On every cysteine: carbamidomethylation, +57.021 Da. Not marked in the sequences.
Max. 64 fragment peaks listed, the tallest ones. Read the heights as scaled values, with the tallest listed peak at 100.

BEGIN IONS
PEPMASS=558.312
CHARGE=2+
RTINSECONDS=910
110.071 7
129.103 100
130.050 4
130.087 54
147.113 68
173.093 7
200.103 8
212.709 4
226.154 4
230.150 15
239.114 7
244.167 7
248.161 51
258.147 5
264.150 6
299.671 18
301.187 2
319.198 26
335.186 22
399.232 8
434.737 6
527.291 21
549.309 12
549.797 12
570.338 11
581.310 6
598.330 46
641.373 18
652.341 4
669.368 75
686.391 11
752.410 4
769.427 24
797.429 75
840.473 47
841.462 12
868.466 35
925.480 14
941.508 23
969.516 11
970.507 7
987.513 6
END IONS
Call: RLEQAAQATK (99%)
Mods: none
Theoretical neutral mass: 1114.6095 Da
Share of listed intensity explained: 86%
Bonds covered: 7 of 9
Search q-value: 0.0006
Protein match: Malonyl CoA-acyl carrier protein transacylase (L292_0049, S7WZI0)
Position in protein: 5-14
Annotation: y(1)+ (147.113), y(2)+ (248.161), y(3)+ (319.198), b(3)+ (399.232), b(4)+ (527.291), b(5)+ (598.330), b(5)++ (299.671), b(6)+ (669.368), b(6)++ (335.186), b(7)+ (797.429), b(8)+ (868.466), b(8)++ (434.737), b(9)+ (969.516), y(1)-H2O+ (129.103), y(1)-NH3+ (130.087), y(2)-H2O+ (230.150), y(3)-H2O+ (301.187), y(9)-H2O+ (941.508), b(5)-NH3+ (581.310), b(6)-NH3+ (652.341), a(5)+ (570.338), a(6)+ (641.373), a(8)+ (840.473), parent-H2O++ (549.309), parent-NH3++ (549.797), AT internal (173.093), QA internal (200.103)

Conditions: enzyme=trypsin. The spectra were recorded on Q Exactive HF.